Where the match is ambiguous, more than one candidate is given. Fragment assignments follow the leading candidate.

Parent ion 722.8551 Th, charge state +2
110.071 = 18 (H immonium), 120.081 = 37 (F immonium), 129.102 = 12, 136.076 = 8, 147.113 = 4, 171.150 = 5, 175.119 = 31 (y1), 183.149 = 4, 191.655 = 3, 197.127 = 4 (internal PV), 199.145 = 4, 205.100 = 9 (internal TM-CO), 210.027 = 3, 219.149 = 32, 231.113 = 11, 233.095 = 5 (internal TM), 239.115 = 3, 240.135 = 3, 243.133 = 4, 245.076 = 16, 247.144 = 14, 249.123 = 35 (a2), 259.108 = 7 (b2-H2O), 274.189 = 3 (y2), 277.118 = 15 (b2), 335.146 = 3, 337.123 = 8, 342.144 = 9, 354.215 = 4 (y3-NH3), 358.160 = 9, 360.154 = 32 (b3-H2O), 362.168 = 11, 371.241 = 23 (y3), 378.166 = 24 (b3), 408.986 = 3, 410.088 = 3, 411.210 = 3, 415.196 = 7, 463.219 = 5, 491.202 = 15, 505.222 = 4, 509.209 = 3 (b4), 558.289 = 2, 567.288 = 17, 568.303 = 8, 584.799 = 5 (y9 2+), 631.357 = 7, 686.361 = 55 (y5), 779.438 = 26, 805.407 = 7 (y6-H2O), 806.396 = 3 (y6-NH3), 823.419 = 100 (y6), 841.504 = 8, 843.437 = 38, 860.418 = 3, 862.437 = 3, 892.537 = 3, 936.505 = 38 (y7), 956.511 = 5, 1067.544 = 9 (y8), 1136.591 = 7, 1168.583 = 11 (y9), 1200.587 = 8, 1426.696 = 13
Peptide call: EFTMLHT(+27.99)WPVR
Chance of being right: 0.90
PTMs: formylation on T7; Elemental formula: C67H97N17O17S; Calculated monoisotopic mass: 1443.6969 Da; Mass error: -0.9 ppm; Explained intensity: 58%; Bond coverage: 8 of 10; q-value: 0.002; Source protein: V-type proton ATPase catalytic subunit A (LOC100842214, I1GVU2); Position in protein: 202-212; Observed mass: 1443.696 Da

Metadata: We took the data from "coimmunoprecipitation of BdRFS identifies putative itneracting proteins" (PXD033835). The sample derives from Brachypodium distachyon. Sample details: material: leaf; health: healthy; extract: co-immunoprecipitation eluate, in-gel trypsin digest. The digesting enzyme was trypsin. Data acquired on Q Exactive HF. Fragment peaks have been charge-reduced to 1+ wherever their charge could be determined.